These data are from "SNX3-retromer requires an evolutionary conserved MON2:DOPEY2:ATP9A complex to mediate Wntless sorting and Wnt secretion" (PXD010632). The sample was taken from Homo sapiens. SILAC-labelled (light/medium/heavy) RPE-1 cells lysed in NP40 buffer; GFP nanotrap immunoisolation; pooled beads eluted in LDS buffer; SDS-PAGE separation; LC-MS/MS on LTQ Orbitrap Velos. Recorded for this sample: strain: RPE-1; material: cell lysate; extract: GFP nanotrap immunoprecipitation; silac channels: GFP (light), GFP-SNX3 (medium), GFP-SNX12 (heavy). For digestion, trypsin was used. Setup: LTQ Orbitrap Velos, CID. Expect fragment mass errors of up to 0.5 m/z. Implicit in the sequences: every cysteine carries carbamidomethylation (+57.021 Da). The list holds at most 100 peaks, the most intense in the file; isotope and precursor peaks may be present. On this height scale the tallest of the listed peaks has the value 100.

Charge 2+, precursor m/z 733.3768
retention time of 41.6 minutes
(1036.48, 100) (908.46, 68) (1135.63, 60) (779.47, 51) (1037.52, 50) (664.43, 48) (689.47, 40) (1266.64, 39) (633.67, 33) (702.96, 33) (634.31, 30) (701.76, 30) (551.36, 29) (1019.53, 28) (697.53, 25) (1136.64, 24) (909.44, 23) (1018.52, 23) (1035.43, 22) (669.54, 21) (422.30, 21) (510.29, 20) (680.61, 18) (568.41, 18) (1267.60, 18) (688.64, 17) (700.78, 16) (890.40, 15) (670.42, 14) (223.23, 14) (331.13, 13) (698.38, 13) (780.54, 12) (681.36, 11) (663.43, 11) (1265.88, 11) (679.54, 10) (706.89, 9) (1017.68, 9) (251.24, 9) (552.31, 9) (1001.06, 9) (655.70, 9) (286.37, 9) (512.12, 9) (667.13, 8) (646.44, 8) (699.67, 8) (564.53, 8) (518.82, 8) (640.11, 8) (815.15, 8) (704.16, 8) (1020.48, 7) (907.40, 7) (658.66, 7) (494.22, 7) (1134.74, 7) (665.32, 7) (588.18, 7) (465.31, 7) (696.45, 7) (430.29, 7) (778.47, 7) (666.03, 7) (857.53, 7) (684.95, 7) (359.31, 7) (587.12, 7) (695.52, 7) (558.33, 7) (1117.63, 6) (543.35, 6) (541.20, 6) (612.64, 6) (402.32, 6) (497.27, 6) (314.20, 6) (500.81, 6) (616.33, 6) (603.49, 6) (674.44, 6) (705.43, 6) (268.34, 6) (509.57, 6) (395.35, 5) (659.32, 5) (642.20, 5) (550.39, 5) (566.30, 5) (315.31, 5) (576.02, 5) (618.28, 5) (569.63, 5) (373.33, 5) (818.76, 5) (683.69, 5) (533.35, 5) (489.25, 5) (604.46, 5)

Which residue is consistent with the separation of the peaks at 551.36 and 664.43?
The two peaks differ by 113.07; this matches leucine or isoleucine (L/I), residue mass 113.08.

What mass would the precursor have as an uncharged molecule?
Result 1464.739 Da; calc: (m/z − 1.00728) × 2.

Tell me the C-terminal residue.
Arginine, i.e. R.

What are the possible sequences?
AQMVQEDLEK[Label:13C(6)15N(2)]TR[Label:13C(6)15N(4)] (prob. 0.99)

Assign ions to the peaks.
314.20 b3-NH3; 331.13 b3; 402.32 a4; 422.30 y3; 430.29 b4; 518.82 y8 2+; 533.35 y4-H2O; 541.20 b5-NH3; 551.36 y4; 552.31 y4 isotope; 558.33 b5; 568.41 y9 2+; 633.67 y10 2+; 646.44 y5-H2O; 659.32 a6; 664.43 y5; 665.32 y5 isotope; 779.47 y6; 780.54 y6 isotope; 890.40 y7-H2O; 908.46 y7; 909.44 y7 isotope; 1018.52 y8-H2O; 1019.53 y8-NH3; 1020.48 y8-NH3 isotope; 1036.48 y8; 1037.52 y8 isotope; 1117.63 y9-H2O; 1135.63 y9; 1136.64 y9 isotope; 1266.64 y10; 1267.60 y10 isotope

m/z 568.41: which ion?
Ion y9 2+ is the peak at m/z 568.41: the last 9 residues (VQEDLEKTR), charge 2+.

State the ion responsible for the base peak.
Ion: y8. m/z: 1036.48. Corresponds to the last 8 residues (QEDLEKTR), charge 1+.

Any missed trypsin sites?
None present.